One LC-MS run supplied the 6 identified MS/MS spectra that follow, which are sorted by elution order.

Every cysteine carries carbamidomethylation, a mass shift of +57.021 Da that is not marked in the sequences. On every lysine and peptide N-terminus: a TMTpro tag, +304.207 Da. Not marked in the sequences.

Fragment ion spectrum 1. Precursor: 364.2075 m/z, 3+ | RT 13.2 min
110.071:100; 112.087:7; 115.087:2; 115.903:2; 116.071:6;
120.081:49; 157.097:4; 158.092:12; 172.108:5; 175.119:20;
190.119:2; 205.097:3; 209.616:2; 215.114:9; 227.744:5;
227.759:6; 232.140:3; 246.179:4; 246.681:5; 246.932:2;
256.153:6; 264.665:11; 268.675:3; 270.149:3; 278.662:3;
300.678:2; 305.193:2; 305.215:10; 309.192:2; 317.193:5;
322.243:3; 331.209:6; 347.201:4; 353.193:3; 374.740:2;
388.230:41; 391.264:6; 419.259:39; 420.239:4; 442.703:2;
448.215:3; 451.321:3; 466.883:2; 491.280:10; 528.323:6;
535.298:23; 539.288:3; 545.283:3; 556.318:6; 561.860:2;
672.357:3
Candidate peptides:
#1 NHFGVGR, 99%
Formula: C42[13C]7H76N14[15N]2O12
Mass error: +0.2 ppm
Bond coverage: 6 of 6
Organism: Homo sapiens
Precursor neutral mass: 1089.601 Da
Annotated peaks:
175.119 y1
232.140 y2
331.209 y3
388.230 y4
535.298 y5
672.357 y6
419.259 b1
556.318 b2
278.662 b2²⁺
158.092 y1-NH3
215.114 y2-NH3
539.288 b2-NH3
270.149 b2-NH3²⁺
391.264 a1
528.323 a2
157.097 internal-GV
205.097 internal-FG
110.071 H immonium
112.087 R-NH3 immonium
120.081 F immonium
305.215 intact tag

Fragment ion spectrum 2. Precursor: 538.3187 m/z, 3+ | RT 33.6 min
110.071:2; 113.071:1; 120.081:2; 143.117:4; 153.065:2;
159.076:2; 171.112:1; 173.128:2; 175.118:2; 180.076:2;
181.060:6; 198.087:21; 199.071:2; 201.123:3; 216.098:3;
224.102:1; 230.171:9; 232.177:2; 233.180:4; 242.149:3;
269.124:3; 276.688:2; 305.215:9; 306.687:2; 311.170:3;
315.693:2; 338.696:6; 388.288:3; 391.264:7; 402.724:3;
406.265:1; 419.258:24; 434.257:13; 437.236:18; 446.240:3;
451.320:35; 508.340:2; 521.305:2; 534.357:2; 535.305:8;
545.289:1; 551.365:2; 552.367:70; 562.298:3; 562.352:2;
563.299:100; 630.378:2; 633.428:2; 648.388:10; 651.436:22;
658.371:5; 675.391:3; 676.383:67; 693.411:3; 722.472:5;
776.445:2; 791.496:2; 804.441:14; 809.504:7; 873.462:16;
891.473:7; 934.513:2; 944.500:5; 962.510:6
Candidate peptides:
#1 EEIQSAVTK, 99%
Formula: C58[13C]14H123N13[15N]4O23
Mass error: +0.9 ppm
Bond coverage: 8 of 8
Organism: Homo sapiens
Precursor neutral mass: 1611.934 Da
Annotated peaks:
451.320 y1
552.367 y2
276.688 y2²⁺
651.436 y3
722.472 y4
809.504 y5
434.257 b1
563.299 b2
676.383 b3
804.441 b4
891.473 b5
962.510 b6
534.357 y2-H2O
633.428 y3-H2O
791.496 y5-H2O
545.289 b2-H2O
658.371 b3-H2O
873.462 b5-H2O
944.500 b6-H2O
406.265 a1
535.305 a2
648.388 a3
776.445 a4
934.513 a6
143.117 internal-AV-CO
159.076 internal-SA
171.112 internal-AV
173.128 internal-VT-CO
198.087 internal-QS-H2O
201.123 internal-VT
216.098 internal-QS
242.149 internal-IQ
305.215 intact tag

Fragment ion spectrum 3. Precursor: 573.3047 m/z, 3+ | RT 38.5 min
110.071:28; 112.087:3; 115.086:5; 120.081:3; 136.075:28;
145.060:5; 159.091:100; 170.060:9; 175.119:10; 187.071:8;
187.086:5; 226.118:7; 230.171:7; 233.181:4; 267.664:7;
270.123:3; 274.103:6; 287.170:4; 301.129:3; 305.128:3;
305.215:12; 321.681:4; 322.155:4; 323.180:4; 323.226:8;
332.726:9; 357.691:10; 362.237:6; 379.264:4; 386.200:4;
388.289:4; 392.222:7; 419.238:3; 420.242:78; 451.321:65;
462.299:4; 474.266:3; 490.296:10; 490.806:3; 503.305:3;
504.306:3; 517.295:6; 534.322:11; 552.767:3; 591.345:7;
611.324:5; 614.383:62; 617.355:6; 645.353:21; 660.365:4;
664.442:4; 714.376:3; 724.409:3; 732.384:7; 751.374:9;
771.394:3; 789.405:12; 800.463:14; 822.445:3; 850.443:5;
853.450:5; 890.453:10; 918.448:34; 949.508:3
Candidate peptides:
#1 DPQSGEWYK, 99%
Formula: C66[13C]14H118N14[15N]4O23
Mass error: -2.7 ppm
Bond coverage: 8 of 8
Organism: Homo sapiens
Precursor neutral mass: 1716.892 Da
Annotated peaks:
451.321 y1
614.383 y2
800.463 y3
420.242 b1
517.295 b2
645.353 b3
732.384 b4
789.405 b5
918.448 b6
392.222 y3-NH3²⁺
714.376 b4-H2O
771.394 b5-H2O
617.355 a3
890.453 a6
145.060 internal-SG
187.071 internal-GE
226.118 internal-PQ
274.103 internal-SGE
136.075 Y immonium
159.091 W immonium
305.215 intact tag

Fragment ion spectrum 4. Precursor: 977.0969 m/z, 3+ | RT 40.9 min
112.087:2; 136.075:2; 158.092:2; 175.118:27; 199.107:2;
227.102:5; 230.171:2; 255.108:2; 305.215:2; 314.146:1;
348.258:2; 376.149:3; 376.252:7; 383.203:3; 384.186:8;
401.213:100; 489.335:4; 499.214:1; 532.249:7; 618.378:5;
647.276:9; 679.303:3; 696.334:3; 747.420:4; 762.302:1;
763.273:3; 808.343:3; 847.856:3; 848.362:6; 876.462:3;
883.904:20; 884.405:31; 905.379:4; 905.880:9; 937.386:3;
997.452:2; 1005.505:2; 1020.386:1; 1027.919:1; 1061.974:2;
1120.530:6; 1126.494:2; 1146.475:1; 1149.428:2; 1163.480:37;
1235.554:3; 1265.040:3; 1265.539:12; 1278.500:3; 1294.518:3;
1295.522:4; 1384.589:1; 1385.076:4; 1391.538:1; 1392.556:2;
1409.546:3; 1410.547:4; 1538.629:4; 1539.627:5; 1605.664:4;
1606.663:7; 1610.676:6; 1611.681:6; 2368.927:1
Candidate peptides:
#1 ALEEEEDDRPYDPEEEYDPER, 99%
Formula: C118[13C]7H182N28[15N]2O51
Mass error: -1.9 ppm
Bond coverage: 16 of 20
Organism: Homo sapiens
Precursor neutral mass: 2928.269 Da
Annotated peaks:
175.118 y1
401.213 y3
679.303 y5
808.343 y6
937.386 y7
1163.480 y9
1278.500 y10
1538.629 y12
905.379 y14²⁺
376.252 b1
489.335 b2
618.378 b3
747.420 b4
876.462 b5
1005.505 b6
1120.530 b7
1235.554 b8
696.334 b9²⁺
883.904 b12²⁺
1265.040 b18²⁺
158.092 y1-NH3
383.203 y3-H2O
384.186 y3-NH3
499.214 y4-NH3
348.258 a1
199.107 internal-PE-CO
227.102 internal-PE
376.149 internal-PYD
532.249 internal-DRPY
763.273 internal-PEEEYD
112.087 R-NH3 immonium
136.075 Y immonium
305.215 intact tag
884.405 b12²⁺+i
905.880 y14²⁺+i
1539.627 y12+i

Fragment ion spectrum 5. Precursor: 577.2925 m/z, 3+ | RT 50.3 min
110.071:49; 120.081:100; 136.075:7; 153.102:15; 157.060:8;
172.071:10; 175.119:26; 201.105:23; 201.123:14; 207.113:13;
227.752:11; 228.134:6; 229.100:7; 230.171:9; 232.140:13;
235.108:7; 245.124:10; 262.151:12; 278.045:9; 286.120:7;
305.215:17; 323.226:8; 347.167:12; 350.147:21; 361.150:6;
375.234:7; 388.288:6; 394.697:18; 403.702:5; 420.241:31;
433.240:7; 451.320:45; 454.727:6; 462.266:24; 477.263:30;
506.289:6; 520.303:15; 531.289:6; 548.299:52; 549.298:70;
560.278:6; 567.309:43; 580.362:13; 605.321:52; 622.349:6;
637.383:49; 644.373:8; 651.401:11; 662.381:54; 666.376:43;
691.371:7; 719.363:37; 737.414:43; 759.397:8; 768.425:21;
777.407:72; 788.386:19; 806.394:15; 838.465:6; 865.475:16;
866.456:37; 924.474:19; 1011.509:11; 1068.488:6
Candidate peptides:
#1 DGAGNSFDLSSLSR, 99%
Formula: C66[13C]7H117N19[15N]2O27
Mass error: -2.7 ppm
Bond coverage: 13 of 13
Organism: Homo sapiens
Precursor neutral mass: 1728.856 Da
Annotated peaks:
175.119 y1
262.151 y2
375.234 y3
462.266 y4
549.298 y5
662.381 y6
777.407 y7
924.474 y8
1011.509 y9
420.241 b1
477.263 b2
548.299 b3
605.321 b4
719.363 b5
806.394 b6
1068.488 b8
245.124 y2-NH3
531.289 y5-H2O
644.373 y6-H2O
759.397 y7-H2O
788.386 b6-H2O
520.303 a3
691.371 a5
172.071 internal-GN
201.123 internal-LS
207.113 internal-SF-CO
235.108 internal-SF
120.081 F immonium
305.215 intact tag

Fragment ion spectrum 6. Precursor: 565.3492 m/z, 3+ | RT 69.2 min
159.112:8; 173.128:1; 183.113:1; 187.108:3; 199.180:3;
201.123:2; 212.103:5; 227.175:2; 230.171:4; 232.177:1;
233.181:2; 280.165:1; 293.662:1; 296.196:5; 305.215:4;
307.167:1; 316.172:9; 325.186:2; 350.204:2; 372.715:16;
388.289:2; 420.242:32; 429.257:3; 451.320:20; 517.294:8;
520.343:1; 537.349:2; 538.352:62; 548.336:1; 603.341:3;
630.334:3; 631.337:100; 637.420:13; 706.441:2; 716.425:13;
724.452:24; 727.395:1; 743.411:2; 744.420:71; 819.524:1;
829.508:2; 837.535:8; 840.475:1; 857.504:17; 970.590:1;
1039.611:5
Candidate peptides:
#1 DPNLLLSVSK, 99%
Formula: C64[13C]14H134N14[15N]4O22
Mass error: -0.8 ppm
Bond coverage: 9 of 9
Organism: Homo sapiens
Precursor neutral mass: 1693.026 Da
Annotated peaks:
451.320 y1
538.352 y2
637.420 y3
724.452 y4
837.535 y5
420.242 b1
517.294 b2
631.337 b3
744.420 b4
857.504 b5
970.590 b6
520.343 y2-H2O
706.441 y4-H2O
819.524 y5-H2O
727.395 b4-NH3
840.475 b5-NH3
1039.611 b7-H2O
603.341 a3
716.425 a4
829.508 a5
159.112 internal-SV-CO
173.128 internal-LS-CO
183.113 internal-LS-H2O
187.108 internal-SV
199.180 internal-LL-CO
201.123 internal-LS
212.103 internal-PN
227.175 internal-LL
325.186 internal-PNL
305.215 intact tag

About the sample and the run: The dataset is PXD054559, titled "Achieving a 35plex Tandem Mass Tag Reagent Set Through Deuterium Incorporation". The sample under study is from Homo sapiens. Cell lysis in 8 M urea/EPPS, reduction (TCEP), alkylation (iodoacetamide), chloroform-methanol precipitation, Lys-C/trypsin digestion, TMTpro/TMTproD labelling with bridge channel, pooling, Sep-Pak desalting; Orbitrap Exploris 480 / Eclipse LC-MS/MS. The sample: material: cells. Digest: trypsin. MS/MS fragmentation: HCD.